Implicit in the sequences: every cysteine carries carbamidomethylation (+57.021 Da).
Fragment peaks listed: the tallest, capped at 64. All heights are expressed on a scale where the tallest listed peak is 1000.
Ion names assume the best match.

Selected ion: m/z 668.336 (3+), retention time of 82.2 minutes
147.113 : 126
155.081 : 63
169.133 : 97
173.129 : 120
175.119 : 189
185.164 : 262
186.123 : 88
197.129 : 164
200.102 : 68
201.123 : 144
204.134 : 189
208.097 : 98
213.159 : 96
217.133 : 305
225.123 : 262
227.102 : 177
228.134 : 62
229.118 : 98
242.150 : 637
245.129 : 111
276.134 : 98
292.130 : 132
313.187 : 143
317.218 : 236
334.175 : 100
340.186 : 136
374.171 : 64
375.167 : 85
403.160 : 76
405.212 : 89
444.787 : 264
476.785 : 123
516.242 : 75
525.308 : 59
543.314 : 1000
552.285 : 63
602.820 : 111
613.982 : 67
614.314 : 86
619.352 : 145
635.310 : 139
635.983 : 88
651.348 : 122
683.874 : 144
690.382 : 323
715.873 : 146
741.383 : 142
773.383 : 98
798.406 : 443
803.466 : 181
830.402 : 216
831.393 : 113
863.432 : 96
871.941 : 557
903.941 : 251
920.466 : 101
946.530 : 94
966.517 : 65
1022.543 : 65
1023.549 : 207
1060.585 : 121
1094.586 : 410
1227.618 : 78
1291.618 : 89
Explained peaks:
* 169.133 = a2
* 175.119 = y1
* 197.129 = b2
* 444.787 = y7-CH4SO^2
* 476.785 = y7^2
* 619.352 = y10-CH4SO^2
* 635.310 = y15^3
* 651.348 = y10^2
* 683.874 = y11-CH4SO^2
* 715.873 = y11^2
* 741.383 = y12-CH4SO^2
* 773.383 = y12^2
* 798.406 = y13-CH4SO^2
* 830.402 = y13^2
* 871.941 = y14-CH4SO^2
* 903.941 = y14^2
Top candidate: VPFNDEAYDM(+15.99)SLFK(+42.05)LR [very weak, 35%]
Neutral mass: 2001.986 Da

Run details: This one is from Phaeocystis antarctica. Tryptic digests of culture proteins; trap and C18 reverse-phase nano-LC (140 min gradient) on a Q Exactive Orbitrap, data-dependent top-10 MS2, label-free. The proteins were cleaved with trypsin. These spectra were measured on Q Exactive.